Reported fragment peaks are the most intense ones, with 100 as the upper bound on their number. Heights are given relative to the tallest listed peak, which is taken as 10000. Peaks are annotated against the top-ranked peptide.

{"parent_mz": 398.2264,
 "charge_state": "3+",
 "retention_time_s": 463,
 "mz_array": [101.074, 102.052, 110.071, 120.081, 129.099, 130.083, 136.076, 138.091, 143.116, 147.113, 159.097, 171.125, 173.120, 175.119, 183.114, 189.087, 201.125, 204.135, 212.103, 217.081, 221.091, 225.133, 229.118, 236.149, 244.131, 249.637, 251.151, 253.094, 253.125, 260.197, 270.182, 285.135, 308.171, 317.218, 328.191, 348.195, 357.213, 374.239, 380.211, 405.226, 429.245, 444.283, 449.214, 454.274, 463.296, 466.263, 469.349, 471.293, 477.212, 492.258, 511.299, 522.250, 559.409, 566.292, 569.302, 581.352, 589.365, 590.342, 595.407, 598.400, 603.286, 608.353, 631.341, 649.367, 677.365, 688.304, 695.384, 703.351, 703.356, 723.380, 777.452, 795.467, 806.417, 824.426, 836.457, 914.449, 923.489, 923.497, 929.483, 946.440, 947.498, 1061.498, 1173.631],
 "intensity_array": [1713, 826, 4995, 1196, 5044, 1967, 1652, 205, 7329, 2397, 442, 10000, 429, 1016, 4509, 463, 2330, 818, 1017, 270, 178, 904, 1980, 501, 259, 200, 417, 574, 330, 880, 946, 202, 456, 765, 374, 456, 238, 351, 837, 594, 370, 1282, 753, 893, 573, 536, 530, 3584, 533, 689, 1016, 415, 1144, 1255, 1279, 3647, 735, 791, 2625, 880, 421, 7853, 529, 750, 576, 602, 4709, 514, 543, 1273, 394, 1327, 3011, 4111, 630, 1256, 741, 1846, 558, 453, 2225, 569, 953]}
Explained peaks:
147.113  y1
204.135  y2
317.218  y3
454.274  y4
511.299  y5
608.353  y6
695.384  y7
348.195  y7++
824.426  y8
923.497  y9
270.182  b3
806.417  y8-H2O
143.116  a2
308.171  internal GHL
405.226  internal PGHL
110.071  H immonium
Likeliest peptide: VAVVESPGHLGK 0.99
Chemical formula: C53H89N15O16; Calculated mass: 1191.6612 Da; Precursor mass error: -3.2 ppm; Explained intensity: 35%

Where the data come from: Proteins were cut into peptides with trypsin.